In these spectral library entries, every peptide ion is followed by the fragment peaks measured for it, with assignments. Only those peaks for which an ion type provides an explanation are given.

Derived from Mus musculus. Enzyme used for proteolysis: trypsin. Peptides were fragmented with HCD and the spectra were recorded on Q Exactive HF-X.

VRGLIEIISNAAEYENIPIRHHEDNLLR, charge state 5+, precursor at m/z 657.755
273.119  182 int(SNA)
391.252  73 b7++
407.157  50 int(YEN)
426.283  80 b4
448.735  70 y7++
515.332  155 y4
539.369  124 b5
668.409  999 b6
700.381  794 y11++
707.026  213 y17+++
781.495  865 b7
813.945  278 y13++
878.469  312 y14++
959.997  544 y15++
1024.519  393 y16++
1060.037  324 y17++
1152.570  45 y19++
1187.571  43 y20-NH3++
1196.085  47 y20++
Conf.: high

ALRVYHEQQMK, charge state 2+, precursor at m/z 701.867
129.103  714 y1-H2O
278.154  254 y2
341.229  127 b3
370.711  50 b6++
389.188  157 y3-NH3
406.212  104 y3
435.234  116 b7++
499.264  586 b8++
563.294  999 b9++
693.355  367 p-NH3++
740.422  255 b6
869.461  338 b7
997.520  248 b8
1097.586  70 a9
1125.575  167 b9
1256.621  51 b10
Conf.: high

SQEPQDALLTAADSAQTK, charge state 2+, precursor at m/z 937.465
129.102  273 y1-H2O
147.113  127 y1
199.071  118 b2-NH3
216.098  865 b2
226.118  384 int(PQ)
248.160  132 y2
258.108  64 int(QE)
328.113  100 b3-NH3
341.145  476 int(PQD)
345.139  352 b3
376.219  120 y3
412.181  322 int(PQDA)
447.257  113 y4
470.189  51 int(EPQD)
525.268  225 int(PQDAL)
534.289  267 y5
649.317  218 y6
667.271  63 b6-H2O
720.352  393 y7
765.392  613 y15++
791.388  500 y8
869.402  116 b8
892.436  999 y9
1005.519  860 y10
1083.522  35 b10
1118.605  459 y11
1136.551  55 b11-H2O
1154.577  58 b11
1189.638  295 y12
1208.590  39 b12-NH3
1304.667  271 y13
1415.697  50 y14-NH3
1529.781  503 y15
1658.812  62 y16
Conf.: high

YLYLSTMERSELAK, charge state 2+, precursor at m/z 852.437
129.102  362 y1-H2O
130.086  190 y1-NH3
136.076  931 imm(Y)
147.113  315 y1
200.139  46 y2-H2O
218.150  287 y2
249.160  949 a2
277.155  999 b2
331.234  110 y3
346.179  31 int(YLS-H2O)
364.188  65 int(YLS)
390.239  28 int(LYL)
440.218  413 b3
553.304  34 b4
576.291  62 y10++
632.831  105 y11++
640.340  31 b5
687.330  23 b11++
703.413  76 y6
714.364  329 y12++
770.904  90 y13++
771.404  97 y13++ isotope
963.495  104 y8
1064.543  202 y9
1133.563  72 y10-H2O
1134.551  61 y10-NH3
1151.573  555 y10
1264.658  300 y11
1373.644  129 b11
1427.716  309 y12
1486.731  89 b12
1529.759  40 a13
1557.762  82 b13
Conf.: high